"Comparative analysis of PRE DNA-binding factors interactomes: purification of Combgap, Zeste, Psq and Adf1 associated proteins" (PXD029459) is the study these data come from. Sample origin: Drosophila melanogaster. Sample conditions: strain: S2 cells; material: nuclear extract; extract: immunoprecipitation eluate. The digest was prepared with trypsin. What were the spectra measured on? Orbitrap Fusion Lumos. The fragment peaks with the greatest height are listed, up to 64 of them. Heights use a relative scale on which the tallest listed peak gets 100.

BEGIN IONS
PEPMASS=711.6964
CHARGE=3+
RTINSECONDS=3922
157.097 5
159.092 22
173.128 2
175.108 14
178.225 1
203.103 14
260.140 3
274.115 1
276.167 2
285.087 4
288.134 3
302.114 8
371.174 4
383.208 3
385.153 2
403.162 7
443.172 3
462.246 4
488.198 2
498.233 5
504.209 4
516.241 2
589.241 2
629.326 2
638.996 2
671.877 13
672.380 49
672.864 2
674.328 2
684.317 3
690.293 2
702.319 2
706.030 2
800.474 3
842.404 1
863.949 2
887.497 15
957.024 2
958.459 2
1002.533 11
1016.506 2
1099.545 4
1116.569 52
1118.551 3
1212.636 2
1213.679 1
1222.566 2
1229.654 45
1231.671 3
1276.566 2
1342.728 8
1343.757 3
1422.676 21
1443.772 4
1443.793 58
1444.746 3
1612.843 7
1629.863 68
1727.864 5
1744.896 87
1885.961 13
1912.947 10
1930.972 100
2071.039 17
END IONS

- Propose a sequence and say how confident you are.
  TTWDWTLINDSKPIWTR
ID confidence: 99%

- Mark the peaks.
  {"y15": 1930.972, "y14": 1744.896, "y13": 1629.863, "y12": 1443.793, "y9": 1116.569, "y5": 672.380, "y10": 1229.654, "imm(W)": 159.092, "y7": 887.497, "a2": 175.108, "b2": 203.103, "y11++": 671.877, "y8": 1002.533, "y15-H2O": 1912.947, "y11": 1342.728, "int WD": 302.114, "y13-NH3": 1612.843, "int TWD": 403.162, "y14-NH3": 1727.864, "y3": 462.246, "y9-NH3": 1099.545, "b3-H2O": 371.174, "b4": 504.209, "int TW": 288.134, "int TW-CO": 260.140, "y6": 800.474, "int DWTL": 516.241, "y2": 276.167, "int TWDW": 589.241, "y14-H2O++": 863.949, "y10-NH3": 1212.636, "b5": 690.293, "precursor-NH3+++": 706.030, "y16++": 1016.506, "int WD-CO": 274.115}

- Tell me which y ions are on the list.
  y2, y3, y5, y6, y7, y8, y9, y10, y11, y12, y13, y14, y15 and y16.

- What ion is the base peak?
  That's y15 at m/z 1930.972, in other words the last 15 residues (WDWTLINDSKPIWTR), charge 1+.

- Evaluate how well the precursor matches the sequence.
  Referenced to the computed m/z of 711.6970, the error is -0.8 ppm.

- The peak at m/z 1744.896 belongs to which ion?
  m/z 1744.896 is due to y14, that is, the last 14 residues (DWTLINDSKPIWTR), charge 1+.